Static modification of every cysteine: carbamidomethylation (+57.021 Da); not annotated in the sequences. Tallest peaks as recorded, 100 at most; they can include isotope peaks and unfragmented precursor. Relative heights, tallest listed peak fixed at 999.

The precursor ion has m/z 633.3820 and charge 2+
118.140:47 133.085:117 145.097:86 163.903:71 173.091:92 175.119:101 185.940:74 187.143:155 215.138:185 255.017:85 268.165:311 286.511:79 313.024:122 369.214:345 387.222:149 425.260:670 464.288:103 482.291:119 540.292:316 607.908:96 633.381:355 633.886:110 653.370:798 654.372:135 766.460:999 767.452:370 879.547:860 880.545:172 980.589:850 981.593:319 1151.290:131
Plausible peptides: {"ATLTLLLDHLR": "secure"}
Molecular formula: C57H100N16O16
Explained intensity: 85%
From protein: Rho GTPase-activating protein SYDE1 (SYDE1, Q6ZW31)
Protein's organism: Homo sapiens
Neutral mass: 1264.749 Da
Order not fixed by the main ion series: A1-T2, H9-L10
Ions assigned: 175.12 y1, 425.26 y3, 540.29 y4, 653.37 y5, 766.46 y6, 879.55 y7, 980.59 y8, 173.09 b2, 387.22 b4, 268.17 b3-H2O, 369.21 b4-H2O, 482.29 b5-H2O, 145.10 a2, 633.38 p++, 187.14 int TL-CO, 215.14 int TL, 633.89 p++ isotope, 654.37 y5 isotope, 880.55 y7 isotope, 981.59 y8 isotope

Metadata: The sample material stems from Homo sapiens. Peptides were produced with trypsin as the protease. The fragmentation method was HCD.